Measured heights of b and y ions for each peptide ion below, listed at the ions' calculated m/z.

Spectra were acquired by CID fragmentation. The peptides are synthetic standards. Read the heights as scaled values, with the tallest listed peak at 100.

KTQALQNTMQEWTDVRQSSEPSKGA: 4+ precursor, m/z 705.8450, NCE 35
<230.150, 1> b2+
<335.698, 1> b6++
<358.208, 1> b3+
<429.246, 4> b4+
<443.243, 14> b8++
<459.256, 18> y5+
<508.763, 6> b9++
<516.586, 6> y14+++
<523.765, 2> y10++
<542.330, 12> b5+
<559.601, 6> y15+++
<573.299, 29> y11++
<588.299, 6> y6+
<602.287, 31> y16+++
<630.813, 25> y12++
<637.314, 20> b11++
<644.320, 4> b16+++
<645.967, 5> y17+++
<670.388, 10> b6+
<675.331, 8> y7+
<679.650, 9> y18+++
<681.336, 48> y13++
<687.006, 8> b17+++
<716.016, 2> b18+++
<717.664, 4> y19+++
<730.354, 15> b12++
<745.027, 2> b19+++
<760.350, 9> y20+++
<762.363, 2> y8+
<774.376, 65> y14++
<780.877, 8> b13++
<784.431, 5> b7+
<788.041, 6> b20+++
<798.045, 4> y21+++
<820.392, 2> b21+++
<821.724, 4> y22+++
<838.897, 61> y15++
<864.410, 2> y23+++
<885.479, 16> b8+
<887.925, 6> b15++
<890.421, 4> y9+
<892.101, 4> b23+++
<898.093, 1> y24+++
<902.927, 100> y16++
<911.108, 94> b24+++
<965.976, 4> b16++
<968.447, 26> y17++
<1016.519, 10> b9+
<1018.971, 5> y18++
<1030.005, 4> b17++
<1073.521, 1> b18++
<1075.992, 9> y19++
<1144.578, 2> b10+
<1145.591, 4> y11+
<1181.558, 4> b20++
<1273.620, 2> b11+

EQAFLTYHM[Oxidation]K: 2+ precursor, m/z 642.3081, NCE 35
<258.108, 10> b2+
<294.148, 31> y2+
<329.146, 12> b3+
<431.207, 27> y3+
<476.214, 7> b4+
<478.239, 12> y7++
<513.758, 31> y8++
<569.255, 12> b9++
<577.787, 24> y9++
<589.298, 15> b5+
<594.270, 44> y4+
<690.346, 7> b6+
<695.318, 100> y5+
<808.402, 81> y6+
<853.409, 3> b7+
<955.471, 54> y7+
<990.468, 24> b8+
<1026.508, 64> y8+
<1137.503, 7> b9+

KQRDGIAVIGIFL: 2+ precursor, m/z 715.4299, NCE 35
<279.170, 13> y2+
<385.219, 2> b7++
<392.254, 1> y3+
<413.262, 3> b3+
<434.754, 6> b8++
<449.276, 2> y4+
<491.296, 14> b9++
<519.806, 23> b10++
<528.289, 13> b4+
<562.360, 32> y5+
<576.348, 100> b11++
<585.310, 5> b5+
<649.883, 78> b12++
<651.382, 5> y12++
<661.428, 2> y6+
<698.394, 13> b6+
<769.432, 9> b7+
<845.549, 1> y8+
<868.500, 30> b8+
<902.571, 3> y9+
<981.584, 26> b9+
<1038.605, 10> b10+
<1151.690, 14> b11+
<1173.699, 3> y11+
<1301.758, 4> y12+

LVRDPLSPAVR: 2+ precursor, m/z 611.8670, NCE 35
<175.119, 2> y1+
<213.160, 2> b2+
<369.261, 8> b3+
<370.227, 2> y7++
<439.758, 2> b8++
<442.277, 10> y4+
<475.277, 3> b9++
<484.288, 67> b4+
<505.791, 3> y9++
<529.309, 5> y5+
<555.325, 4> y10++
<581.341, 2> b5+
<642.393, 2> y6+
<694.425, 4> b6+
<739.446, 100> y7+
<781.457, 9> b7+
<854.473, 11> y8+
<949.547, 7> b9+
<1010.574, 1> y9+
<1048.615, 14> b10+

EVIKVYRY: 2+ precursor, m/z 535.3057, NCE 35
<229.118, 19> b2+
<338.182, 6> y2+
<342.202, 6> b3+
<364.708, 26> y5++
<421.250, 45> y6++
<444.769, 58> b7++
<470.297, 6> b4+
<470.784, 23> y7++
<501.246, 74> y3+
<569.366, 10> b5+
<600.314, 100> y4+
<728.409, 68> y5+
<841.493, 32> y6+

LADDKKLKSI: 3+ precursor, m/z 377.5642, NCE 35
<185.128, 9> b2+
<219.134, 1> y2+
<294.708, 3> y5++
<300.155, 4> b3+
<336.190, 2> b6++
<358.755, 53> y6++
<415.182, 20> b4+
<416.269, 14> y7++
<456.779, 5> b8++
<460.313, 2> y4+
<473.782, 56> y8++
<500.295, 7> b9++
<509.301, 100> y9++
<588.408, 2> y5+

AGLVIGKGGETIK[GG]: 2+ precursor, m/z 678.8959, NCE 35
<242.150, 20> b3+
<261.156, 73> y1+
<341.218, 31> b4+
<374.240, 21> y2+
<454.302, 21> b5+
<475.287, 20> y3+
<508.790, 7> y9++
<511.324, 5> b6+
<548.822, 4> b12++
<558.325, 19> y10++
<604.330, 6> y4+
<614.867, 9> y11++
<639.419, 8> b7+
<643.377, 23> y12++
<661.352, 15> y5+
<696.440, 7> b8+
<718.373, 20> y6+
<753.462, 8> b9+
<846.468, 11> y7+
<882.504, 28> b10+
<903.489, 100> y8+
<983.552, 17> b11+
<1016.573, 72> y9+
<1096.636, 89> b12+
<1115.642, 6> y10+

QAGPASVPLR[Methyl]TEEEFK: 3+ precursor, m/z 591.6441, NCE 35
<200.103, 2> b2+
<294.181, 24> y2+
<423.224, 3> y3+
<476.740, 14> y7++
<496.288, 1> b10++
<533.282, 1> y8++
<552.266, 3> y4+
<581.809, 44> y9++
<631.343, 57> y10++
<674.859, 100> y11++
<710.378, 12> y12++
<740.376, 5> b14++
<758.904, 12> y13++
<782.357, 1> y6+
<787.415, 50> y14++
<813.910, 3> b15++
<822.933, 5> y15++

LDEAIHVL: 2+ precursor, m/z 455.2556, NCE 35
<132.102, 8> y1+
<229.118, 52> b2+
<231.170, 6> y2+
<276.679, 1> y5++
<340.174, 8> b6++
<341.200, 8> y6++
<358.161, 19> b3+
<368.229, 59> y3+
<389.708, 59> b7++
<398.714, 18> y7++
<429.198, 30> b4+
<481.313, 38> y4+
<542.282, 22> b5+
<552.350, 34> y5+
<679.341, 13> b6+
<681.393, 100> y6+
<778.409, 28> b7+
<796.420, 28> y7+

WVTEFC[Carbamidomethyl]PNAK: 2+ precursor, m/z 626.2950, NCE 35
<286.155, 19> b2+
<368.676, 1> y6++
<387.203, 5> b3+
<429.246, 16> y4+
<483.721, 4> y8++
<516.245, 6> b4+
<589.276, 19> y5+
<663.314, 5> b5+
<736.345, 22> y6+
<823.344, 9> b6+
<865.387, 15> y7+
<966.435, 100> y8+
<1065.503, 2> y9+
<1105.477, 4> b9+

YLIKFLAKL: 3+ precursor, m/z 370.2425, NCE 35
<260.197, 1> y2+
<277.155, 12> b2+
<296.197, 3> y5++
<331.234, 7> y3+
<360.244, 4> y6++
<389.747, 1> b6++
<390.239, 1> b3+
<416.786, 100> y7++
<444.318, 3> y4+
<473.328, 21> y8++
<591.386, 6> y5+